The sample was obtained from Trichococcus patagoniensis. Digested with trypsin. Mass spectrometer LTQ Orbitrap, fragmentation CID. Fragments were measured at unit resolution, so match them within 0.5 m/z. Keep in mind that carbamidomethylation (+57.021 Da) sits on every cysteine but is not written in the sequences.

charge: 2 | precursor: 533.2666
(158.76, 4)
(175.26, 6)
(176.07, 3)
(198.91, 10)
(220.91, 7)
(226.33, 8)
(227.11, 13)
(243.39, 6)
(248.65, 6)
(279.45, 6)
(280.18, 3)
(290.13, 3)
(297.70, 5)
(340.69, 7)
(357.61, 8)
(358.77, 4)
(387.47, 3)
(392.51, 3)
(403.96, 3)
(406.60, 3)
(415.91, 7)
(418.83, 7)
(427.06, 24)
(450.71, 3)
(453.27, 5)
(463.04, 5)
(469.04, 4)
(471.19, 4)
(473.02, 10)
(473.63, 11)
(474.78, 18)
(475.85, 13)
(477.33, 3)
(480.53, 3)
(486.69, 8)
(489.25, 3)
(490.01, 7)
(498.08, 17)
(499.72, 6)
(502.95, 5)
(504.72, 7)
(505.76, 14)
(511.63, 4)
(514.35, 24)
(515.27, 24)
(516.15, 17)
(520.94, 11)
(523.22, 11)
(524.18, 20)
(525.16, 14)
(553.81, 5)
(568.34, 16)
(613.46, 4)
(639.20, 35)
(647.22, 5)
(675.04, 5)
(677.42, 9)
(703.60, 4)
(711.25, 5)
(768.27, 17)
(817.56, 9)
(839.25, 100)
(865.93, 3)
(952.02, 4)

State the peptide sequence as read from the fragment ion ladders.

Precursor at m/z 533.2666 and 2+, hence neutral mass 1064.519 Da.

Start at 19.018 (water plus a proton) and follow the y series from the C-terminus:
y2 290.13: +271.11 = a gap that could be D + R
y3 453.27: +163.14 = Y
y4 568.34: +115.07 = D
y5 639.20: +70.86 = A
y6 768.27: +129.07 = E
y7 839.25: +70.98 = A
Remainder from the last y ion to MH+: 226.28 = a gap that could be E + P, or L/I + L/I

The b series is read from the N-terminus and starts from a proton (1.007):
b2 227.11: +226.10 = a gap that could be E + P, or L/I + L/I
b4 427.06: +199.95 = a gap that could be A + E, or L/I + S, or T + V
b5 498.08: +71.02 = A

From these steps alone: <gap 226.10>AEADY<gap 271.11>.

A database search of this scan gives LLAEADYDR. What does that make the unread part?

LL weighs 226.168, for the gap of 226.10.
DR weighs 271.128, for the gap of 271.11.
Total: 1064.514 Da calculated, 1064.519 Da from the precursor.

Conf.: 0.99
Ion assignments: 227.11 b2; 280.18 b3-H2O; 290.13 y2; 427.06 b4; 453.27 y3; 498.08 b5; 524.18 p-H2O²⁺; 568.34 y4; 639.20 y5; 768.27 y6; 839.25 y7